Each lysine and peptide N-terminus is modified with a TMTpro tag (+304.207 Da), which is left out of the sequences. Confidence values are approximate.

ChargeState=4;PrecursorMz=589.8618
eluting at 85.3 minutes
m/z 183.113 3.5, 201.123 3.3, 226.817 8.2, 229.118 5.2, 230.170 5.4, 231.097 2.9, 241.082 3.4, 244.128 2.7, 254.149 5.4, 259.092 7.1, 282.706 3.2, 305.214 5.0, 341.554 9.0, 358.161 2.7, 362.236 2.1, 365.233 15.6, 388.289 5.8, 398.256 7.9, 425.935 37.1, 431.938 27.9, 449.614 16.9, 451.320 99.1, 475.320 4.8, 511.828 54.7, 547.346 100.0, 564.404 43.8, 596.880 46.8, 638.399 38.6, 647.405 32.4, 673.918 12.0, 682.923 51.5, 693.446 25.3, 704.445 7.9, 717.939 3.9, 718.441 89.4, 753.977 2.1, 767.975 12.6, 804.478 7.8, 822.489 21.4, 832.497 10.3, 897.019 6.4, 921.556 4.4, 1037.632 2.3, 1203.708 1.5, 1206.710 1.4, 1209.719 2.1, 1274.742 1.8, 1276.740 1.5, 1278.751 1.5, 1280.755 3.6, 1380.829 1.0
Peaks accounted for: y1 (451.320); y2 (564.404); y2^2 (282.706); y3 (693.446); y4 (822.489); y5 (921.556); b1 (362.236); b2 (475.320); b4^2 (511.828); b5^2 (547.346); b6^2 (596.880); b7^2 (647.405); b8^2 (682.923); b9^2 (718.441); b10^2 (767.975); b11^2 (832.497); b12^2 (897.019); y4-H2O (804.478); b7-H2O^2 (638.399); b8-H2O^2 (673.918); internal VT-H2O (183.113); internal VT (201.123); internal ID (229.118); internal EE-CO (231.097); internal EE-H2O (241.082); internal TAA (244.128); internal EE (259.092); internal VEE (358.161); tag ion (305.214)
Best match: GIDKAVTAAVEELK [0.99]
PTMs: only the fixed ones
Elemental formula: C87[13C]21H185N19[15N]6O31
Calculated monoisotopic mass: 2355.4195 Da
Intensity explained: 81%
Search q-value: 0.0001
Measured neutral mass: 2355.418 Da

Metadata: Protease used: trypsin. Measurements were performed with Orbitrap Fusion Lumos as the instrument.